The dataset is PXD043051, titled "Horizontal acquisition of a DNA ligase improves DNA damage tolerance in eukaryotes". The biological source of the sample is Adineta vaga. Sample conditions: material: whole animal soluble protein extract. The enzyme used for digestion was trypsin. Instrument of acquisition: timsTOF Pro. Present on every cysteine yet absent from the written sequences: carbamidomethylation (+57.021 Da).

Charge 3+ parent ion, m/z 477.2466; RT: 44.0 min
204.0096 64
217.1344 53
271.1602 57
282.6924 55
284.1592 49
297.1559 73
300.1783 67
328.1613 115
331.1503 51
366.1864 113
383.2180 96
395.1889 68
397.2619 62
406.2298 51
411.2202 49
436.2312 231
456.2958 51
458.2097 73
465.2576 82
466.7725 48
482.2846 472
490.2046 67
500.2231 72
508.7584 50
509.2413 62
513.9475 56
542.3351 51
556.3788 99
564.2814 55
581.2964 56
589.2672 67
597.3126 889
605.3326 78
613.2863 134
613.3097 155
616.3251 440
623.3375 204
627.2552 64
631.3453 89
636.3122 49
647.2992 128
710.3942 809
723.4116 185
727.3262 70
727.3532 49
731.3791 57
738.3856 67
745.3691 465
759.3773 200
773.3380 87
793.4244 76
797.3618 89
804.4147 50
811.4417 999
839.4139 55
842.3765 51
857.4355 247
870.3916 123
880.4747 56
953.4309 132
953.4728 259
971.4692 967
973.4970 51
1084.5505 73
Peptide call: IMTICTIDVHAR
Est. probability: 99%
Alternatives: -
Mods: only the fixed ones; Formula: C60H104N18O18S2; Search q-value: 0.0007; Observed mass: 1428.718 Da
Fragment matches:
* 217.1344 = a2
* 366.1864 = y3-NH3
* 383.2180 = y3
* 406.2298 = y7^2
* 465.2576 = y4-NH3
* 482.2846 = y4
* 597.3126 = y5
* 710.3942 = y6
* 793.4244 = y7-H2O
* 811.4417 = y7
* 953.4728 = y8-H2O
* 971.4692 = y8
* 1084.5505 = y9